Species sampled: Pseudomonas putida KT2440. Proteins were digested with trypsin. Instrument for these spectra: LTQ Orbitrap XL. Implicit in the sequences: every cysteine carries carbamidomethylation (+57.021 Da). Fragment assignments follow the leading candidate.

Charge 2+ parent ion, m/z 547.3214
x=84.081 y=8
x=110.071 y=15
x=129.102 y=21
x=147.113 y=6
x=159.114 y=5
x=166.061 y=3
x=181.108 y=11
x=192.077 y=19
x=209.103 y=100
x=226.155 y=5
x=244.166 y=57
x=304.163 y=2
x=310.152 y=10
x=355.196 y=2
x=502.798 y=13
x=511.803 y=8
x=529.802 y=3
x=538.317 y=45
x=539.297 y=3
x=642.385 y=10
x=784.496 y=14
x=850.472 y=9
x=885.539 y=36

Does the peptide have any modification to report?
None.

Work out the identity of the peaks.
147.113: y1
244.166: y2
784.496: y7
885.539: y8
511.803: y9 2+
209.103: b2
310.152: b3
850.472: b8
129.102: y1-H2O
226.155: y2-H2O
355.196: y3-H2O
502.798: y9-H2O 2+
181.108: a2
538.317: p-H2O 2+
84.081: immonium K-NH3
110.071: immonium H

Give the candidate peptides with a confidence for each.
{"AHTAVKIEPK": "firm"}

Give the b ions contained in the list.
b2, b3 and b8.

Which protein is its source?
Methionine synthase (metH, Q88KB5), residues 842 to 851.